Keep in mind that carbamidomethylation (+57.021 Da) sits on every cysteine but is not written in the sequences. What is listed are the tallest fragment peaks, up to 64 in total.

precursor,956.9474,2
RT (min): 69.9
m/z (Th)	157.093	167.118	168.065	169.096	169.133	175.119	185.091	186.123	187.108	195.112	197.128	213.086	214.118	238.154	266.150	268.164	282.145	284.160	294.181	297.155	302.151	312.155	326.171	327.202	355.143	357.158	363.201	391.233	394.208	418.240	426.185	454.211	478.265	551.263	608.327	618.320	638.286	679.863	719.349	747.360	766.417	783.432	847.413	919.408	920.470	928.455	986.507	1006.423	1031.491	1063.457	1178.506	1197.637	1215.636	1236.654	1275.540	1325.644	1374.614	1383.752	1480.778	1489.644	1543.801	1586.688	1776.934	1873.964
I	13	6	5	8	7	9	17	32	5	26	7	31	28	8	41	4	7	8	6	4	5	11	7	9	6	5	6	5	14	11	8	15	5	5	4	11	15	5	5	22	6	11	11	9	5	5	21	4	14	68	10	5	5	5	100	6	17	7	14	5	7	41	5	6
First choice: NVLPDVPDGSGDEAEGSVR
Estimated confidence: very strong
Lower-ranked matches: none
PTMs: none; Formula: C78H125N23O33; Calculated mass: 1911.8810 Da; Precursor mass error: -0.4 ppm; Share of listed intensity explained: 55%; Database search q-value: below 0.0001; Source protein: Vacuolar protein sorting-associated protein 35 (g.27832, A0A1B6G8I6)
Annotated peaks: 169.096 -> int. SV-H2O | 169.133 -> int. VP-CO | 175.119 -> y(1) | 185.091 -> int. PD-CO | 186.123 -> a(2) | 187.108 -> int. SV | 197.128 -> int. VP | 213.086 -> int. PD | 214.118 -> b(2) | 312.155 -> int. PDV | 326.171 -> int. LPD | 327.202 -> b(3) | 418.240 -> y(4) | 618.320 -> y(6) | 747.360 -> y(7) | 919.408 -> y(9) | 1063.457 -> y(11) | 1275.540 -> y(13) | 1374.614 -> y(14) | 1489.644 -> y(15) | 1586.688 -> y(16)

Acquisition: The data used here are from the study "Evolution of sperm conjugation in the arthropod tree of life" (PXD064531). Sample conditions: organism: Cuerna striata; material: spermatostyles (pooled from several males); extract: SDS-PAGE gel slice, in-gel tryptic digest; fraction: gel slice 2. The protease here was trypsin. Instrument for these spectra: Orbitrap Fusion Lumos.